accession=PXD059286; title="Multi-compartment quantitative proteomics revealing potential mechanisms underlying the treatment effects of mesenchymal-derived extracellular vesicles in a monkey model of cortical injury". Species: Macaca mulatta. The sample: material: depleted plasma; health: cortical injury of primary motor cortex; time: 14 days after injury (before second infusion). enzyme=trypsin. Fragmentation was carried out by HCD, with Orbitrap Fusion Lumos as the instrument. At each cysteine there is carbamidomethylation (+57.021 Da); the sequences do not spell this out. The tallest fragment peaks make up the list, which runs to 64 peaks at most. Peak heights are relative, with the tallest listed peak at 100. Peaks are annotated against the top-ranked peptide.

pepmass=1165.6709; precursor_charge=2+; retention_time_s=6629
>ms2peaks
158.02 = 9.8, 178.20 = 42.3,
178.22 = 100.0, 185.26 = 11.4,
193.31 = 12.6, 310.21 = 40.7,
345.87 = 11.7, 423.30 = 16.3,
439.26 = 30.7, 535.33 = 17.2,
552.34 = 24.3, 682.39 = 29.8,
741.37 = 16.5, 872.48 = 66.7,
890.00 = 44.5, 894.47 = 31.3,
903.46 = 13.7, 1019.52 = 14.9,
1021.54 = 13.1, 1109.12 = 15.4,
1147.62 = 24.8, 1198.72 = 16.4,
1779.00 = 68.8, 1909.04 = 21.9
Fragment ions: 872.48 = y8, 1198.72 = y11, 1779.00 = y17, 890.00 = y17^2, 1109.12 = y21^2, 310.21 = b3, 423.30 = b4, 552.34 = b5, 1019.52 = b10, 439.26 = PVIE internal
Best candidate: IPVIEPSGPELVVKPGETVTLR
Chance of being right: 0.90
Also possible: none
PTMs: none
Elemental formula: C106H180N26O32
Monoisotopic mass: 2329.3257 Da
Precursor error: +0.7 ppm
Intensity explained: 49%
Bond coverage: 7 of 21
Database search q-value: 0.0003
Precursor neutral mass: 2329.327 Da
Peptide ends: one end was not made by the enzyme
Stretches of unproven order: P2-V3, P6-E10, V12-K14, P15-R22